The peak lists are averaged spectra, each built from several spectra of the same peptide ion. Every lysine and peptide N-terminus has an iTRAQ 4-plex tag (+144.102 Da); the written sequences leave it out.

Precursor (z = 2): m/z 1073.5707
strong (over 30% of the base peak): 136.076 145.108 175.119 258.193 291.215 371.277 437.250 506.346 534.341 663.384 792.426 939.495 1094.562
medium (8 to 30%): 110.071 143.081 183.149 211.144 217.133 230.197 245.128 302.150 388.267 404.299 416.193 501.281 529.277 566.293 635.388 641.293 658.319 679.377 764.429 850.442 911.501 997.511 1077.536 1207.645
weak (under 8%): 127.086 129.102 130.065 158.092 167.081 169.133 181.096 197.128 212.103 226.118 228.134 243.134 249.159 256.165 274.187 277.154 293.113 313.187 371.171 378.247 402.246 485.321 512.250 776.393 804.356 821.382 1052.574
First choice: ILYEEFLPFGNIEYVR
Reliability: confident
Monoisotopic mass: 2145.1268 Da; Matched intensity: 81%
Peaks accounted for: 175.119 = y(1), 274.187 = y(2), 437.250 = y(3), 566.293 = y(4), 679.377 = y(5), 850.442 = y(7), 997.511 = y(8), 1094.562 = y(9), 1207.645 = y(10), 258.193 = b(1), 371.277 = b(2), 534.341 = b(3), 663.384 = b(4), 792.426 = b(5), 939.495 = b(6), 1052.574 = b(7), 158.092 = y(1)-NH3, 776.393 = y(6)-NH3, 1077.536 = y(9)-NH3, 230.197 = a(1), 506.346 = a(3), 635.388 = a(4), 764.429 = a(5), 911.501 = a(6), 183.149 = int(LP-CO), 211.144 = int(LP), 217.133 = int(PF-CO), 228.134 = int(NI), 243.134 = int(IE), 245.128 = int(PF), 249.159 = int(LY-CO), 277.154 = int(LY), 293.113 = int(YE), 302.150 = int(PFG), 416.193 = int(PFGN), 529.277 = int(PFGNI), 658.319 = int(PFGNIE), 136.076 = Imm-Y, 145.108 = intact tag

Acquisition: The sample was prepared from Plasmodium falciparum. MS2 fragmentation method: HCD.